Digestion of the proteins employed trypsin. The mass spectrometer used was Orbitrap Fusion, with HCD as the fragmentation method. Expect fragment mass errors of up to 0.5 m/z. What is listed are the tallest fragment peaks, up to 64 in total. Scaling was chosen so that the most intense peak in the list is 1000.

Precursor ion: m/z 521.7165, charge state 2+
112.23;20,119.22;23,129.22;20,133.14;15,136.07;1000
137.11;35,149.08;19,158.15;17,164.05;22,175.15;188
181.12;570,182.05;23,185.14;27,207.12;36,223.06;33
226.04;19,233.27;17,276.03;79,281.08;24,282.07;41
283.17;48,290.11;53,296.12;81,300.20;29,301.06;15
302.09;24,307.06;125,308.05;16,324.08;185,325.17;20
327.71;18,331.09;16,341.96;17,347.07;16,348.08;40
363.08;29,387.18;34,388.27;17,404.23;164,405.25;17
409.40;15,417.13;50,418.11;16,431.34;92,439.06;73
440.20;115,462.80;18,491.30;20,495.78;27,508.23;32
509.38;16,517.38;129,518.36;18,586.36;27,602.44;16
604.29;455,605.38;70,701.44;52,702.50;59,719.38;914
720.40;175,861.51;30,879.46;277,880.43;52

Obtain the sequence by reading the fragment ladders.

The precursor sits at m/z 521.7165 with charge 2+, so the neutral mass is 1041.418 Da.

y series (read from the C-terminus; start 19.018, water plus a proton):
y1 175.15: +156.13 = R
y2 290.11: +114.96 = D
y3 404.23: +114.12 = N
y4 517.38: +113.15 = L/I
y5 604.29: +86.91 = S
y6 719.38: +115.09 = D
y7 879.46: +160.08 = C(+57.02)
Last y ion to MH+: 162.97 = Y

From the N-terminus, the b series, with one proton (1.007) as its origin:
b2 324.08: +323.07 = possibly C(+57.02) + Y, or H + W
b3 439.06: +114.98 = D

The peptide YC[Carbamidomethyl]DSINDR is the match, with a theoretical mass of 1041.419 Da. Caveat: nothing in these steps tells L from I.

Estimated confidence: confident, 99%
Peak identities: {"y1": 175.15, "y2": 290.11, "a2": 296.12, "b2-17": 307.06, "b2": 324.08, "y3-17": 387.18, "y3": 404.23, "y3 13C": 405.25, "y7-18(2+)": 431.34, "b3": 439.06, "y7(2+)": 440.20, "b4-18": 508.23, "y4": 517.38, "y4 13C": 518.36, "y5-18": 586.36, "y5": 604.29, "y5 13C": 605.38, "y6-18": 701.44, "y6": 719.38, "y6 13C": 720.40, "y7-18": 861.51, "y7": 879.46, "y7 13C": 880.43}